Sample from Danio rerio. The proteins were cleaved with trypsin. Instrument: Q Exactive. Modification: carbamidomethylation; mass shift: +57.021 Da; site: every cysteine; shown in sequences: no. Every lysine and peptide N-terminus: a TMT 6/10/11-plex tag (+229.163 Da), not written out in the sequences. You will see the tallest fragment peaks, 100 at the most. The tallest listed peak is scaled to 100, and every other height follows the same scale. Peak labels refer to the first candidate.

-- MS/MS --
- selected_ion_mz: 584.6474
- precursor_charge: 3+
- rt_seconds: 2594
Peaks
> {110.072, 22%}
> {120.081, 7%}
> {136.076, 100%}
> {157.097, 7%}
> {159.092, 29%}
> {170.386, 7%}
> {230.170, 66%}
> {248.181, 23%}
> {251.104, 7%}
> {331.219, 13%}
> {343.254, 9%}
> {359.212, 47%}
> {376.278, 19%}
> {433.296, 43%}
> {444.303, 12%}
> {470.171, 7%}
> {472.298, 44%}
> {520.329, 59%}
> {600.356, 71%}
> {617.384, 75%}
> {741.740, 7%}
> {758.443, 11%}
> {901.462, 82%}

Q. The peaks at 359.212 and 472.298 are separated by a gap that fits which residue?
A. Peak-to-peak difference 113.086; matches leucine or isoleucine (L/I), residue mass 113.084.

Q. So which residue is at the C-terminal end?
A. It is lysine (K).

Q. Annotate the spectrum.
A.
136.076 → Imm-Y
159.092 → Imm-W
230.170 → cleaved tag
331.219 → a1
359.212 → b1
376.278 → y1
433.296 → y2
444.303 → a2
472.298 → b2
520.329 → y3
600.356 → b3
617.384 → y4
901.462 → b5

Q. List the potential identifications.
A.
#1 EIQWDYAPSGK | very high